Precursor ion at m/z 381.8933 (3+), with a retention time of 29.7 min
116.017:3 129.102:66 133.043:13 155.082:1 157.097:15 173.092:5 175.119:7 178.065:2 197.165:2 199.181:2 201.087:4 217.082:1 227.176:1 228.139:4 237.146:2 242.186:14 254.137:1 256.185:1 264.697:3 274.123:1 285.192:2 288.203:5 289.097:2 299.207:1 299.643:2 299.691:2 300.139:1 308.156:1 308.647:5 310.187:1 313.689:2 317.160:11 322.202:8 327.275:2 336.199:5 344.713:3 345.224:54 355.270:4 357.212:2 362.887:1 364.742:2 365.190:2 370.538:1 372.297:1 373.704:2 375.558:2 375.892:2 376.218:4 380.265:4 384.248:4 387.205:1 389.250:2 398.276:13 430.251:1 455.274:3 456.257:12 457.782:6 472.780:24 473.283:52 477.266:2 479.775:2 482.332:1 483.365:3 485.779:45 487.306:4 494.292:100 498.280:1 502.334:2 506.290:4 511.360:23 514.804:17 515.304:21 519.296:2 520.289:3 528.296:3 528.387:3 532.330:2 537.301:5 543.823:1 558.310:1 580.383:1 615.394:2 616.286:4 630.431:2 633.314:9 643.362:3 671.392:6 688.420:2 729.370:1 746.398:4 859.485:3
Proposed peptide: GVKLLC(cam)QGLR (very strong, 99%)
Monoisotopic mass: 1142.6594 Da
Error: -1.2 ppm
Bonds covered: 9 of 9
Observed mass: 1142.658 Da
Interpreted peaks:
| m/z | ion |
|---|---|
| 494.292 | y8++ |
| 129.102 | a2+ |
| 345.224 | y3+ |
| 473.283 | y4+ |
| 485.779 | y8-NH3++ |
| 511.360 | b5+ |
| 515.304 | internal KLLC(cam) |
| 157.097 | b2+ |
| 242.186 | internal KL |
| 133.043 | Imm-C(cam) |
| 398.276 | b4+ |
| 456.257 | y4-NH3+ |
| 317.160 | y5++ |
| 633.314 | y5+ |
| 175.119 | y1+ |
| 671.392 | b6+ |
| 288.203 | y2+ |
| 336.199 | b6++ |
| 308.647 | y5-NH3++ |
| 746.398 | y6+ |
| 355.270 | internal KLL |
| 376.218 | precursor-NH3+++ |
| 616.286 | y5-NH3+ |
| 380.265 | b4-H2O+ |
| 483.365 | a5+ |
| 859.485 | y7+ |
| 455.274 | y4-H2O+ |
| 365.190 | y6-NH3++ |
| 289.097 | internal C(cam)Q |
| 375.892 | precursor-H2O+++ |
| 237.146 | y4++ |
| 373.704 | y6++ |
| 285.192 | b3+ |
| 199.181 | internal LL-CO |
| 362.887 | y9+++ |
| 227.176 | internal LL |
| 729.370 | y6-NH3+ |
| 387.205 | internal LLC(cam) |
| 256.185 | b5++ |
| 543.823 | y9++ |
| 274.123 | internal LC(cam) |

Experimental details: Sample details: run type: standard. MS/MS fragmentation: HCD. The peptides are synthetic standards.